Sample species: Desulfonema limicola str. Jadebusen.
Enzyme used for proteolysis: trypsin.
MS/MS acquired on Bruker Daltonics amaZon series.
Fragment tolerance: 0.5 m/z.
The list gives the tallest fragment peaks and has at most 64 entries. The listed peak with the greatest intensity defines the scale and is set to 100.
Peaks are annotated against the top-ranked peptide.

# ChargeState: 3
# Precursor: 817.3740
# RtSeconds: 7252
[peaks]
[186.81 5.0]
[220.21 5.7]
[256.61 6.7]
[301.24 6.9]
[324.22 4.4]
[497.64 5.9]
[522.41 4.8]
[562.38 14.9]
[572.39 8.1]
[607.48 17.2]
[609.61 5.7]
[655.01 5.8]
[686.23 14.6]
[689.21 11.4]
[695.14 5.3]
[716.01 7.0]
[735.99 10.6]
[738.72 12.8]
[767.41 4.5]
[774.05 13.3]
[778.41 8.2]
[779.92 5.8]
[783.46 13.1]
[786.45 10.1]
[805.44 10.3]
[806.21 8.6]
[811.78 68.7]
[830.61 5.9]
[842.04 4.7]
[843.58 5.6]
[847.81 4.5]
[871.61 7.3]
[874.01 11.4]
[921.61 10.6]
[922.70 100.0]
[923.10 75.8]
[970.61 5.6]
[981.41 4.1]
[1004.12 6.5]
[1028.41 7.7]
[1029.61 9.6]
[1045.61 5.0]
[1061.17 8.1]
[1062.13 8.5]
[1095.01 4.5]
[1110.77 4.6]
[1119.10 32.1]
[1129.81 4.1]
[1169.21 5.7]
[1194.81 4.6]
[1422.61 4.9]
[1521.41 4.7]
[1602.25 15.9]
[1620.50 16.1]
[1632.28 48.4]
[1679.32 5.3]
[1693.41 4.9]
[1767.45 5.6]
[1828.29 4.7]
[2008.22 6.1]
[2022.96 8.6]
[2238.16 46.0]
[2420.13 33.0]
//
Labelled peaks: y4(2+) at 256.61; y10(2+) at 572.39; y13(2+) at 735.99; y15(2+) at 874.01; y16(2+) at 922.70; y17(2+) at 1004.12; y18(2+) at 1061.17; y20(2+) at 1169.21; y20(3+) at 779.92; b5 at 607.48; b19(2+) at 1095.01; y14-18(2+) at 783.46; y12(2+) or b6-18 at 686.23; y20-18(3+) or y20-17(3+) at 774.05; y9 or b18-18(2+) at 1029.61
Proposed sequence: LTDNYPYIVIDNEAGMEHISR
How sure: almost certain, 99%
Modified residues: none | Share of listed intensity explained: 28% | Organism: Desulfonema limicola | Measured neutral mass: 2449.100 Da | Residues the ladder does not order: T2-D3, Y7-I8, V9-D11, N12-E17, H18-I19, S20-R21